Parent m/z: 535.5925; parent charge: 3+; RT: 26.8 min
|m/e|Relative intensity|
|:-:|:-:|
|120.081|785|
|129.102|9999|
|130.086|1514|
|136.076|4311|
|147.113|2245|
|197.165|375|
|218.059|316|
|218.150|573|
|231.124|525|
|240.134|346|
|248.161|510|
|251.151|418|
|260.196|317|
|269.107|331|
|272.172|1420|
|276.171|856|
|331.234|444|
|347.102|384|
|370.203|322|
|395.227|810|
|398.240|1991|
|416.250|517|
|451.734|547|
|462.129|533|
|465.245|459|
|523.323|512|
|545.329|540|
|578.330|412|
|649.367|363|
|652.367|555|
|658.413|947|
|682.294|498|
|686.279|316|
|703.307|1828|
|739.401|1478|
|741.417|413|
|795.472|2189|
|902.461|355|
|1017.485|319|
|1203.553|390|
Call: KLC[+57.0215]GEDYSEKFTK
Chance of being right: 0.99
Modified residues: carbamidomethylation on C3
Monoisotopic mass: 1603.7552 Da
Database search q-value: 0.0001
Source protein: Lon protease (lon, H9UA14)
Precursor neutral mass: 1603.756 Da
Stretches of unproven order: K1-L2, G4-E5
Fragment matches: y1-H2O 129.102 | imm Y 136.076 | y1 147.113 | b6 703.307 | y1-NH3 130.086 | y6 739.401 | KF internal 276.171 | y3 395.227 | imm F 120.081 | y5 652.367 | y7(2+) 451.734 | C[+57.0215]GED internal 462.129 | y4 523.323 | y2 248.161 | y11(2+) 682.294 | y10 1203.553 | C[+57.0215]GE internal 347.102 | y7 902.461 | y6(2+) 370.203 | y8 1017.485 | C[+57.0215]G internal 218.059 | b6-NH3 686.279

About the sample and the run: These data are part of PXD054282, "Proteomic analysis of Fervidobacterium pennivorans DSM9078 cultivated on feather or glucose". The sample was taken from Fervidobacterium pennivorans DSM 9078. Conditions of this sample: strain: DSM 9078; genome: CP003260. Digest: trypsin. Which instrument? Orbitrap Exploris 480.